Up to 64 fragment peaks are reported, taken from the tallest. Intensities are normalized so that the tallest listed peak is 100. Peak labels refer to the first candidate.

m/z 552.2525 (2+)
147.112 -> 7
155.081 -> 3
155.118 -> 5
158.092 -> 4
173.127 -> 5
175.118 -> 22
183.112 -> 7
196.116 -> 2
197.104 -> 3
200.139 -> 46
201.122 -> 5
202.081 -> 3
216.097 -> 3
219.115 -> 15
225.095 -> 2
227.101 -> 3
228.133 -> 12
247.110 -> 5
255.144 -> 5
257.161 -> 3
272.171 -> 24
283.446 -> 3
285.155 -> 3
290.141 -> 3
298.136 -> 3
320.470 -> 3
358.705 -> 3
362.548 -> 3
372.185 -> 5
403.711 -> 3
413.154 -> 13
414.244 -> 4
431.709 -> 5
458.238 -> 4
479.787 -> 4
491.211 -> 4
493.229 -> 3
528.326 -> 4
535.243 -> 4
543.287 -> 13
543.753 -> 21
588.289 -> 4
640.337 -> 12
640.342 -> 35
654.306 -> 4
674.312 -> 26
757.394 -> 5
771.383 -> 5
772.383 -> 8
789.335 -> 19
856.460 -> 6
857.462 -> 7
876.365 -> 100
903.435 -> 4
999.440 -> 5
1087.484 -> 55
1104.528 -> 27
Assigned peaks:
- y1-NH3, 158.092
- int LS-CO, 173.127
- y1, 175.118
- int LS-H2O, 183.112
- a2, 200.139
- int LS, 201.122
- int EP, 227.101
- b2, 228.133
- y2-NH3, 255.144
- y2, 272.171
- b3-NH3, 298.136
- y6, 674.312
- y7, 789.335
- y8, 876.365
Assignment: NLSDSGEEPR
Posterior probability: 98%
Modifications: none
Chemical formula: C43H70N14O20
Calculated monoisotopic mass: 1102.4891 Da
Mass error: +1.2 ppm
Explained intensity: 46%
Bond coverage: 5 of 9
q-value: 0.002
Organism: Homo sapiens
Precursor neutral mass: 1102.490 Da
Residues the ladder does not order: N1-L2, S5-E8

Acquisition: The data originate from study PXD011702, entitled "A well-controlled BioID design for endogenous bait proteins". Sample from Homo sapiens. Conditions of this sample: strain: HCT116; material: cells; treatment: doxorubicin and biotin; dose: doxorubicin 1 µM; biotin 50 µM; time: 24 h; medium: McCoy's 5A with dialyzed FBS; extract: streptavidin enrichment of biotinylated proteins. Protein cleavage by trypsin. Instrument: Q Exactive. Charge deconvolution was applied to those fragments whose charge was readable.